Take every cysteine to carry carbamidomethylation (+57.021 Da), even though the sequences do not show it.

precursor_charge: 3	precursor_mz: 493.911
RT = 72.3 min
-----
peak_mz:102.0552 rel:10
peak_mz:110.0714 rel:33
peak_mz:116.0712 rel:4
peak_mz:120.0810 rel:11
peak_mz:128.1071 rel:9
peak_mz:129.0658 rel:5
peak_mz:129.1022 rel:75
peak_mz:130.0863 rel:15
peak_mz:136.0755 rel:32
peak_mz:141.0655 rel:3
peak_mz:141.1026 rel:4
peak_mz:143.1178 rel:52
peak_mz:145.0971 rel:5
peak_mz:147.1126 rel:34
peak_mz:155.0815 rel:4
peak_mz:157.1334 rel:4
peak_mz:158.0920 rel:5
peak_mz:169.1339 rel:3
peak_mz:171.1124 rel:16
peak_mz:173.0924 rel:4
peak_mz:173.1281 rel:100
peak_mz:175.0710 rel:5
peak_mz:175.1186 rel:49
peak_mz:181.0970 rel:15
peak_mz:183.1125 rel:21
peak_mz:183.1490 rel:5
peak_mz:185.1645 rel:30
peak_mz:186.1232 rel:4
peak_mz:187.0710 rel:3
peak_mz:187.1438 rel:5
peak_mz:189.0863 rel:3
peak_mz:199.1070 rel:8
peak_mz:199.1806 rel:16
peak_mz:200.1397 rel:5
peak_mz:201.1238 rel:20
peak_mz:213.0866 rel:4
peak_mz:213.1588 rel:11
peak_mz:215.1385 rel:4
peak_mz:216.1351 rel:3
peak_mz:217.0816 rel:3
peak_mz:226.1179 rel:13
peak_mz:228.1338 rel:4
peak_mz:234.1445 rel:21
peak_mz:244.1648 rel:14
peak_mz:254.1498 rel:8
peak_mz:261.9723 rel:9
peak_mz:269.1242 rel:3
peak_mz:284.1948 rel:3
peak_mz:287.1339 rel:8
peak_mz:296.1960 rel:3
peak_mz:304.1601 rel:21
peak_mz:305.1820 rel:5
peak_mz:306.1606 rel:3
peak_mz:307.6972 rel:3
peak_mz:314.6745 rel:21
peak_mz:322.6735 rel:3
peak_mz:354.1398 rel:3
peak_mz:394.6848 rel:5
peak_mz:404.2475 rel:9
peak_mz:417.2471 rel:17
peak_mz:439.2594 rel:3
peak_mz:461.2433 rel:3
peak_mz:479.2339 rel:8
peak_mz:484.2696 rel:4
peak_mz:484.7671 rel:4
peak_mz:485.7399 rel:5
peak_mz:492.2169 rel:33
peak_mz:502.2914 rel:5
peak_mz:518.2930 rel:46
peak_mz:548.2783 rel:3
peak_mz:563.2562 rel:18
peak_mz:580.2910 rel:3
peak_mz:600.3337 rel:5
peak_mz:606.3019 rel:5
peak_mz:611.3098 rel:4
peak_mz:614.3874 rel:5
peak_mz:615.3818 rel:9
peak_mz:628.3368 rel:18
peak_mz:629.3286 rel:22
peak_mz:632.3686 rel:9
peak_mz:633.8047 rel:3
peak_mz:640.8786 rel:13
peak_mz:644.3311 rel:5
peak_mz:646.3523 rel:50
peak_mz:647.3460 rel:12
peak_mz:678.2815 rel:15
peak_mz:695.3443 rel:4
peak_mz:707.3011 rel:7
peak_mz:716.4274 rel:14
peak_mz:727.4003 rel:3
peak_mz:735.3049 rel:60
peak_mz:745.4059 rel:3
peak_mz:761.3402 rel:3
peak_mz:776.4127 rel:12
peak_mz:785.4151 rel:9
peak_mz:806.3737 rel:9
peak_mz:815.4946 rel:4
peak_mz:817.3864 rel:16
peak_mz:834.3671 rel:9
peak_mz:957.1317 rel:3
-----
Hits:
1. RYGDAN(deam)GVQTIER - 0.99
Modifications: deamidation on N6
Elemental formula: C61H98N20O23
Calculated monoisotopic mass: 1478.7114 Da
Explained intensity: 36%
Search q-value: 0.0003
Protein match: 60S ribosomal protein L3 (TRIADDRAFT_63703, B3RMI6)
Residues: 142-154
Residues whose order the peaks leave open: R1-D4
Ion assignments: 102.0552 E immonium, 136.0755 Y immonium, 158.0920 y(1)-NH3, 175.1186 y(1), 287.1339 y(2)-NH3, 304.1601 y(2), 314.6745 y(5)-H2O 2+, 417.2471 y(3), 492.2169 b(4), 518.2930 y(4), 563.2562 b(5), 628.3368 y(5)-H2O, 629.3286 y(5)-NH3, 646.3523 y(5), 678.2815 b(6), 727.4003 y(6)-H2O, 735.3049 b(7), 745.4059 y(6), 785.4151 y(7)-NH3, 806.3737 a(8), 834.3671 b(8)

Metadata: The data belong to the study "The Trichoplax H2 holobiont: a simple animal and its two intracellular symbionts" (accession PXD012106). The sample was taken from Trichoplax sp. H2. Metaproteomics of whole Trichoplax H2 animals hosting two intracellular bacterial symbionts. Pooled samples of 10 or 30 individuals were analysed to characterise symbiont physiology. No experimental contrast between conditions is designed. Experimental condition: material: whole animals. The digestion used trypsin. MS/MS on Q Exactive, fragmentation by HCD.